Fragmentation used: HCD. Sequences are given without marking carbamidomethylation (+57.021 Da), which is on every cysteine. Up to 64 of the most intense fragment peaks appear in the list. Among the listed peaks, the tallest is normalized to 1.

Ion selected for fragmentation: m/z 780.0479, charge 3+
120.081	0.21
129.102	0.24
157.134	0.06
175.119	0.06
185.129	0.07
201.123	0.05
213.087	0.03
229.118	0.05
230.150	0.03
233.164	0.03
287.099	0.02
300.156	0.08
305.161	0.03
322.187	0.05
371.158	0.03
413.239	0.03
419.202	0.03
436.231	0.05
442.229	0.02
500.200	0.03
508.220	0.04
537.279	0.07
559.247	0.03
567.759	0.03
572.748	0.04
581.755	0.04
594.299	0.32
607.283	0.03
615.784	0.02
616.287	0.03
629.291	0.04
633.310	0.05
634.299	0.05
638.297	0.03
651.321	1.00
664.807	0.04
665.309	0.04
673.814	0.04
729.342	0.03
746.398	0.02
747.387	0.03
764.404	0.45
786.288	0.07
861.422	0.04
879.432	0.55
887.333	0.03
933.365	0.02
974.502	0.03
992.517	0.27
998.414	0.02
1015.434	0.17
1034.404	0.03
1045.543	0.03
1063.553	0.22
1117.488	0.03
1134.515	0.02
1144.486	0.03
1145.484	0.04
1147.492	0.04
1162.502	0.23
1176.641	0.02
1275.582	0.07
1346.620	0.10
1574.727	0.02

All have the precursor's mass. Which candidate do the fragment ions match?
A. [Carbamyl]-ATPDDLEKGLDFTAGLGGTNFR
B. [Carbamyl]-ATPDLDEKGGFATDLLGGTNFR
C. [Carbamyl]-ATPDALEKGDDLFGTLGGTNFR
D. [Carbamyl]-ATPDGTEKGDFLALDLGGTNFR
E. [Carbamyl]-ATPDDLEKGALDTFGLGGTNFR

D. Matched b and y ions by option: 8 for A, 11 for B, 8 for C, 20 for D and 8 for E.

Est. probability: 99%
Peak assignments:
120.081	immonium F
157.134	internal LA-CO
175.119	y1
185.129	internal LA
201.123	internal LD-CO
213.087	internal PD
229.118	internal LD
300.156	internal ALD
305.161	y2-NH3
322.187	y2
371.158	internal TPDG
413.239	internal LALD
419.202	y3-NH3
436.231	y3
500.200	internal PDGTE
508.220	b10++
537.279	y4
572.748	b11-H2O++
581.755	b11++
594.299	y5
629.291	b12-H2O++
633.310	y6-H2O
634.299	y6-NH3
638.297	b12++
651.321	y6
664.807	b13-H2O++
665.309	b13-H2O++ M+1
673.814	b13++
746.398	y7-H2O
764.404	y7
861.422	y8-H2O
879.432	y8
974.502	y9-H2O
992.517	y9
998.414	b10-NH3
1015.434	b10
1045.543	y10-H2O
1063.553	y10
1144.486	b11-H2O
1145.484	b11-NH3
1162.502	b11
1176.641	y11
1275.582	b12
1346.620	b13
1574.727	b15